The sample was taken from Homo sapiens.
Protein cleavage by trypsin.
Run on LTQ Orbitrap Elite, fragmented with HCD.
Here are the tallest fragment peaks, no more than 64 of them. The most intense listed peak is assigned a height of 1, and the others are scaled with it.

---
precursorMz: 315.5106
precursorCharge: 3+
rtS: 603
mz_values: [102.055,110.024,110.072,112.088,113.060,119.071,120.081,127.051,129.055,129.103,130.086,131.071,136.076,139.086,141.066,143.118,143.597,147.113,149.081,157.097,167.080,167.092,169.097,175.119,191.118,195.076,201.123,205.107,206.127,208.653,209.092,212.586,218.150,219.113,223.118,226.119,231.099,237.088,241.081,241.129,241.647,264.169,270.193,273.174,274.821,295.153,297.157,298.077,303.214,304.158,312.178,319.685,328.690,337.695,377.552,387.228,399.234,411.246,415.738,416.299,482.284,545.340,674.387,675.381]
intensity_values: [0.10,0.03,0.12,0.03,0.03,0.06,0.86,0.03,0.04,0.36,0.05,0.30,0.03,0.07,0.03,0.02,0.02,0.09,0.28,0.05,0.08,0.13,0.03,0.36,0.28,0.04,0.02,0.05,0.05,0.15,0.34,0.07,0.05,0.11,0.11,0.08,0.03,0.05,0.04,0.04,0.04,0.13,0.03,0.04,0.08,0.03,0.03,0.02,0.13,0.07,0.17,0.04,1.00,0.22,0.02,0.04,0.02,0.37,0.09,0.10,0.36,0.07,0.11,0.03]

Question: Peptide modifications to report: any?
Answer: No, there is none to report.

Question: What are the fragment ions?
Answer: y1 +R at 175.119, y2 +K at 303.214, y3 +I at 416.299, y3²⁺ at 208.653, y4 +E at 545.340, y4²⁺ at 273.174, y5 +E at 674.387, y5²⁺ at 337.695, y6²⁺ +V at 387.228, y7²⁺ +G at 415.738, y2-NH3²⁺ at 143.597, y4-H2O²⁺ at 264.169, y5-H2O²⁺ at 328.690, immonium E at 102.055, immonium R-NH3 at 112.088

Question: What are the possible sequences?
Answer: NGVEEIKR
Estimated probability: 0.99

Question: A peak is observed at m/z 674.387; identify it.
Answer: Peak m/z 674.387 -> y5: the last 5 residues (EEIKR), charge 1+.

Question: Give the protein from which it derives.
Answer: Rho-associated protein kinase 1 (ROCK1, Q13464), residues 327 to 334.

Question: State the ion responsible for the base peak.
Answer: That's y5-H2O²⁺ at m/z 328.690, in other words the last 5 residues (EEIKR), charge 2+ after loss of water.

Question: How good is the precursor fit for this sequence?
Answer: The theoretical value, m/z 315.5102, yields a relative error of +1.3 ppm.